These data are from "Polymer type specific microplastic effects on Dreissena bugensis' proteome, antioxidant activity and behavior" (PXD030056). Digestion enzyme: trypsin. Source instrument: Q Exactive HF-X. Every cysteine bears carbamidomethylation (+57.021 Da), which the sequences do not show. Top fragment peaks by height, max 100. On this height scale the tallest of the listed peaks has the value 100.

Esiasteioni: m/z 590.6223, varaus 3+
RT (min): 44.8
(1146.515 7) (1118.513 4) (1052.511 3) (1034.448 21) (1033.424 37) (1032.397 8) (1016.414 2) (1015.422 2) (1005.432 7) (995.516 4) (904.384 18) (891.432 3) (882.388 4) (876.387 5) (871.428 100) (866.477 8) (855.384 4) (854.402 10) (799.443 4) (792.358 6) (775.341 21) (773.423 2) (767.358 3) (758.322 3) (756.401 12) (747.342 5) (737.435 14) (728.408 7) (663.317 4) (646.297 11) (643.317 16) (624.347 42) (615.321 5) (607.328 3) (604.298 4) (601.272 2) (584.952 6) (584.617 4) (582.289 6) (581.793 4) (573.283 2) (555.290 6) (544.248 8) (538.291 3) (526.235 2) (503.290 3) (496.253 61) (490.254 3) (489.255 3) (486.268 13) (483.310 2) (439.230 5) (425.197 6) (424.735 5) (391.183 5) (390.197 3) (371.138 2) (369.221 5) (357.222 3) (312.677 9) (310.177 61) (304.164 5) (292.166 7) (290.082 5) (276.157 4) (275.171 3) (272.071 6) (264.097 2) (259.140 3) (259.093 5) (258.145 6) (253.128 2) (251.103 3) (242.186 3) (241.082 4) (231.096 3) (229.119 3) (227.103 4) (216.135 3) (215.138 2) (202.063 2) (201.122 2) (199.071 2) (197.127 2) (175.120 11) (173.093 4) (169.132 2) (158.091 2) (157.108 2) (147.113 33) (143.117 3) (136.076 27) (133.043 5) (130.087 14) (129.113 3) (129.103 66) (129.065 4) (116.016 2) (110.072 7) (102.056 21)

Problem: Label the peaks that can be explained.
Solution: y1 +R = 175.120; y3 +YT = 439.230; y4 +G = 496.253; y5 +K = 624.347; y5++ = 312.677; y6 +I = 737.435; y6++ = 369.221; y7 +E = 866.477; y8 +E = 995.516; b3 +RVT = 357.222; b4 +E = 486.268; b5 +C = 646.297; b6 +E = 775.341; b7 +E = 904.384; b8 +E = 1033.424; b9 +I = 1146.515; y1-H2O = 157.108; y1-NH3 = 158.091; y2-NH3 = 259.140; y5-NH3 = 607.328; y5-NH3++ = 304.164; y7-H2O++ = 424.735; y8-H2O++ = 489.255; b6-NH3 = 758.322; b8-H2O = 1015.422; b8-NH3 = 1016.414; a1 = 129.113; a6 = 747.342; a7 = 876.387; a8 = 1005.432; a9 = 1118.513; precursor-H2O+++ = 584.617; precursor-NH3+++ = 584.952; imm E = 102.056; imm C(cam) = 133.043; imm Y = 136.076

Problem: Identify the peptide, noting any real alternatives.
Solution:
1. RVTECEEEIKGYTR | firm
Another precursor seems to contribute: RGENSVLDYK (2+, m/z 590.80): y1 = 147.113; y2 = 310.177; y4 = 538.291; b5 = 544.248; b6 = 643.317; b7 = 756.401; b8 = 871.428